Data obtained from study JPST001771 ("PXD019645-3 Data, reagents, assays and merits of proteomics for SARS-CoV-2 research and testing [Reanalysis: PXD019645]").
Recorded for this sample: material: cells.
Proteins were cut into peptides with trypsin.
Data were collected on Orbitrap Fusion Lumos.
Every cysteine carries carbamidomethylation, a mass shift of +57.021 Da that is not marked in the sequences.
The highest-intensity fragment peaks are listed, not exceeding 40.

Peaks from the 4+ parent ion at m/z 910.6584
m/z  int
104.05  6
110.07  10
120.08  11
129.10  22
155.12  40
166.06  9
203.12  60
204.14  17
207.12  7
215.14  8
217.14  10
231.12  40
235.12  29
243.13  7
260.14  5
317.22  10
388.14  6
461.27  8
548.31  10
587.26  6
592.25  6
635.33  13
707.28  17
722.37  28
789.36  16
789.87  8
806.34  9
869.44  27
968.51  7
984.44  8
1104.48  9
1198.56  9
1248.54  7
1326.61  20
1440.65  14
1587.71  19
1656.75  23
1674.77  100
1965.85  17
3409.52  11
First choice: VMIEEEMKEEMKEDVDPHNGADDVFSSSGSLGK
Confidence in the match: probable, 90%
Alternatives: none
Calculated monoisotopic mass: 3638.6062 Da
Mass error: -0.5 ppm
Explained intensity: 81%
Backbone bonds with an ion: 15 of 32
Observed mass: 3638.604 Da
Explained peaks:
mz,ion
204.14,y2
317.22,y3
461.27,y5
548.31,y6
635.33,y7
722.37,y8
869.44,y9
968.51,y10
1198.56,y12
1326.61,y14
1440.65,y15
789.36,y16^2
1674.77,y17
3409.52,y31
231.12,b2
1248.54,b10
1965.85,b16
129.10,y1-H2O
1656.75,y17-H2O
203.12,a2
207.12,int. PH-CO
215.14,int. IE-CO
235.12,int. PH
243.13,int. IE
260.14,int. MK
388.14,int. EEE
592.25,int. PHNGAD
104.05,imm(M)
110.07,imm(H)
120.08,imm(F)